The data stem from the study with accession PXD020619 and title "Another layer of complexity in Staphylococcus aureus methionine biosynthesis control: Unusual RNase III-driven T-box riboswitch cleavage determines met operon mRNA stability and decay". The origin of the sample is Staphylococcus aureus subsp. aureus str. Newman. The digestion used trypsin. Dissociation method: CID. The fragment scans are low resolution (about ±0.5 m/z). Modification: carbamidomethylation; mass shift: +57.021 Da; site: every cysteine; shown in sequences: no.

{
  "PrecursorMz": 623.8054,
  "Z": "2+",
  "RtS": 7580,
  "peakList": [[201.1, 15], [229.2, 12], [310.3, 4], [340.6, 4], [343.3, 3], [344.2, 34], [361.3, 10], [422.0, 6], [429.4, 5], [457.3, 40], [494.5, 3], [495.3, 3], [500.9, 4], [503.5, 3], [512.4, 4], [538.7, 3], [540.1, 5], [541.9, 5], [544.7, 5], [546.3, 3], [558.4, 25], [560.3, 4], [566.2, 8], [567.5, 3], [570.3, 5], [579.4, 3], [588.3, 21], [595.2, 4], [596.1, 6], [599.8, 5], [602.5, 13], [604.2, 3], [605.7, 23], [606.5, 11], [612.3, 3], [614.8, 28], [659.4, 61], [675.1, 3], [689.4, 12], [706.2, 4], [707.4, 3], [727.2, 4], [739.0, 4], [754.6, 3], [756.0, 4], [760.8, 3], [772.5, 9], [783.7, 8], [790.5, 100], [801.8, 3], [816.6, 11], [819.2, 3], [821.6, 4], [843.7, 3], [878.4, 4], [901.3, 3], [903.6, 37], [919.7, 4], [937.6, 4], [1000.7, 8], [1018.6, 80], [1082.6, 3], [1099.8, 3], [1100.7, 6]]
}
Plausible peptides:
1) DLDLMTTFYK - secure
Mods: none; Elemental formula: C57H87N11O18S; Monoisotopic mass: 1245.5951 Da; Share of listed intensity explained: 71%; Bonds covered: 8 of 9; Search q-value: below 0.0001
Ion assignments: 201.1 -> a2, 229.2 -> b2, 310.3 -> y2, 344.2 -> b3, 429.4 -> a4, 457.3 -> y3 or b4, 558.4 -> y4, 560.3 -> a5, 566.2 -> y9++, 570.3 -> b5-H2O, 588.3 -> b5, 614.8 -> precursor-H2O++, 659.4 -> y5, 689.4 -> b6, 772.5 -> b7-H2O or y6-H2O, 790.5 -> y6, 903.6 -> y7, 937.6 -> b8, 1018.6 -> y8, 1082.6 -> b9-H2O, 1100.7 -> b9